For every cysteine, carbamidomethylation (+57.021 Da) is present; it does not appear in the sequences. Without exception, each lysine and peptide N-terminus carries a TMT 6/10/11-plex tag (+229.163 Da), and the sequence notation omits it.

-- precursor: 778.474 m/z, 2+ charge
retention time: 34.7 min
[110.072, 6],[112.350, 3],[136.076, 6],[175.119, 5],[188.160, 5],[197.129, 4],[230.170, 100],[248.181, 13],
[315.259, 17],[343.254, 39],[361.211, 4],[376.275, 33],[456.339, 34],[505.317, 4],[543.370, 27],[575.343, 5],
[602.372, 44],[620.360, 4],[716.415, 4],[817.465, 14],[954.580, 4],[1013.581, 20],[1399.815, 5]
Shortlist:
* LLSPVTNPEK (0.99)
Calculated monoisotopic mass: 1554.9387 Da
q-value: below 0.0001
Protein: Fumarylacetoacetate hydrolase domain-containing protein 2A isoform X1 (fahd2a, A0A8M9QDP1)
Taxon: Danio rerio
Neutral mass: 1554.933 Da
Explained peaks: 376.275 (y1), 505.317 (y2), 602.372 (y3), 716.415 (y4), 817.465 (y5), 1013.581 (y7), 343.254 (b1), 456.339 (b2), 543.370 (b3), 954.580 (b7), 315.259 (a1), 197.129 (int PV), 230.170 (whole tag)

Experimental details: The sample is from Danio rerio. Sample details: material: testis; time: 21 days exposure. Proteins were cut into peptides with trypsin. Spectra from Q Exactive.